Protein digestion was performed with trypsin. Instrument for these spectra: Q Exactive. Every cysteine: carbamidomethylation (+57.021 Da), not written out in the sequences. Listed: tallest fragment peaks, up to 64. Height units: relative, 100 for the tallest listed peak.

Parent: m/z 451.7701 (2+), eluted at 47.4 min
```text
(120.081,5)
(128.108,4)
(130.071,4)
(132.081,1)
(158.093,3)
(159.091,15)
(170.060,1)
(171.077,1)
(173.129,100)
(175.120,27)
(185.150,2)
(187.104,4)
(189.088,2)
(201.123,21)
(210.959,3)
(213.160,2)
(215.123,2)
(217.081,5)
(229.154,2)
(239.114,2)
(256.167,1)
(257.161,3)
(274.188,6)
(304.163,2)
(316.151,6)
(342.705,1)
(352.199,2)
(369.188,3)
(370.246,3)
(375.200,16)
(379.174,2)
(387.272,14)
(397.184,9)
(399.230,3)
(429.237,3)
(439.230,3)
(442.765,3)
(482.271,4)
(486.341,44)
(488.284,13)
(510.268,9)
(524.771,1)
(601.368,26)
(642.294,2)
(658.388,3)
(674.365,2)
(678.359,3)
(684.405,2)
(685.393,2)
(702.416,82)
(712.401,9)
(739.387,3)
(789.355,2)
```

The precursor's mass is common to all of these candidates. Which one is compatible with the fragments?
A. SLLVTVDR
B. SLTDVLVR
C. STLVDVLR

Chosen: B (SLTDVLVR). b and y ions with a match: 3 for A, 7 for B and 4 for C.

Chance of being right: 99%
Peak annotations: {"175.120": "y1 +R", "274.188": "y2 +V", "387.272": "y3 +L", "486.341": "y4 +V", "601.368": "y5 +D", "702.416": "y6 +T", "201.123": "b2 +SL", "158.093": "y1-NH3", "257.161": "y2-NH3", "370.246": "y3-NH3", "684.405": "y6-H2O", "685.393": "y6-NH3", "342.705": "y6-H2O++", "173.129": "a2", "442.765": "parent-H2O++", "189.088": "int(TD-CO)", "213.160": "int(VL)", "217.081": "int(TD)", "316.151": "int(TDV)", "429.237": "int(LTDV)"}